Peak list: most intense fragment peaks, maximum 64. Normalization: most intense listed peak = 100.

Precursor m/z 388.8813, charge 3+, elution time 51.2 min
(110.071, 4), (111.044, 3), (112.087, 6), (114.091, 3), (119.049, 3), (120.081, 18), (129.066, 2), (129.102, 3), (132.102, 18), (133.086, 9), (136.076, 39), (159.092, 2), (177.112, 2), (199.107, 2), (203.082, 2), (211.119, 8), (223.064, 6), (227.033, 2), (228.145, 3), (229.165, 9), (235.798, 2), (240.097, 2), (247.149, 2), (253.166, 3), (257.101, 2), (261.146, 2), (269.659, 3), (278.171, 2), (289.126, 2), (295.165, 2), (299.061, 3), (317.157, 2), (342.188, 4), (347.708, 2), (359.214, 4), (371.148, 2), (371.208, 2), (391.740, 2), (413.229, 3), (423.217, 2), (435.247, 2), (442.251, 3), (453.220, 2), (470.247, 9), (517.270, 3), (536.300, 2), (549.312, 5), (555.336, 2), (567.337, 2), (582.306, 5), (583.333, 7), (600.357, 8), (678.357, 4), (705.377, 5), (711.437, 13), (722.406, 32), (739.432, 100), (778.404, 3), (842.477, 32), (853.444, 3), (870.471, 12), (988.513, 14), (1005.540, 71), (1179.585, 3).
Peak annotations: y1+ 132.102, y2+ 295.165, y4+ 582.306, b2+ 228.145, b3+ 342.188, b4+ 470.247, b5+ 583.333, b6+ 739.432, b7+ 870.471, b8++ 517.270, y1-H2O+ 114.091, y5-NH3+ 678.357, b2-NH3+ 211.119, b4-NH3+ 453.220, b6-NH3+ 722.406, b7-NH3+ 853.444, a4+ 442.251, a5+ 555.336, a6+ 711.437, a7+ 842.477, immonium R-NH3 112.087, immonium Y 136.076
Peptide: ARNQLRMYL
Est. probability: 99%
PTMs: none
Formula: C50H85N17O13S
Matched intensity: 58%
Bond coverage: 7 of 8
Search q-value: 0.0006
Neutral mass: 1163.622 Da

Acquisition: The sample material stems from Homo sapiens. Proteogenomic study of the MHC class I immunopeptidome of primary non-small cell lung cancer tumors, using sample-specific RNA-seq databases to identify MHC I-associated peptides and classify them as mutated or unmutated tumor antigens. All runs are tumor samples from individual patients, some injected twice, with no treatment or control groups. Experimental condition: material: lung tumor tissue; clinical group: non-small cell lung carcinoma; extract: MHC class I immunoprecipitation (W6/32), eluted peptides. No protease was used to prepare these peptides. What were the spectra measured on? orbitrap.